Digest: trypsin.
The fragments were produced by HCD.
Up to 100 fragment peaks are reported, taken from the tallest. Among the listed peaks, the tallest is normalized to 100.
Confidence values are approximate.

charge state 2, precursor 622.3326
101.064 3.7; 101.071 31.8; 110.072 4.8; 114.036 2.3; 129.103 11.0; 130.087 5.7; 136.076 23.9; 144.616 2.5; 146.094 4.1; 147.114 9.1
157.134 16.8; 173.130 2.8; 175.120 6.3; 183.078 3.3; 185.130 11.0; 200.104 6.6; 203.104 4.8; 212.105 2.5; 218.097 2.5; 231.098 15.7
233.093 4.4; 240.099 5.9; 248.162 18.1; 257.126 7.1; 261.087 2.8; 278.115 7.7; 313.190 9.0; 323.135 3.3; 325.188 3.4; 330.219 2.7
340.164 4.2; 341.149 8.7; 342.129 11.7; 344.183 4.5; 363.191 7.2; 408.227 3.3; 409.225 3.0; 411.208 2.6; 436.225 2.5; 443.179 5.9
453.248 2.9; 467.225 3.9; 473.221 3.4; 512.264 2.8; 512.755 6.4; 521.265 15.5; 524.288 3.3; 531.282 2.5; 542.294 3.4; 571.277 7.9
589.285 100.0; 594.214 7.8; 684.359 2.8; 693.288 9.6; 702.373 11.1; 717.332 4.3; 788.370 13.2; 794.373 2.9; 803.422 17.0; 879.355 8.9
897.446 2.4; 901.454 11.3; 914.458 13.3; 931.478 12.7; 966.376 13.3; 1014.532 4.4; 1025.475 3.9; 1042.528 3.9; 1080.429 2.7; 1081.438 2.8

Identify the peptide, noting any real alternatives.
LAQQTIPEDTK 0.99

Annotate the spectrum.
101.071,imm. Q
129.103,y1-18
130.087,y1-17
147.114,y1
157.134,a2
185.130,b2
200.104,int. AQ
248.162,y2
257.126,int. QQ
313.190,b3
363.191,y3
443.179,int. PEDT
521.265,y9-18^2
524.288,b5-18
542.294,b5
571.277,y5-18
589.285,y5
684.359,y6-18
702.373,y6
803.422,y7
914.458,y8-17
931.478,y8
Apparently also in the isolation window: TEILANEQGNR/2 at m/z 622.82, with y1 175.120, b2 231.098, b3 344.183, y6 717.332, y7 788.370, y8 901.454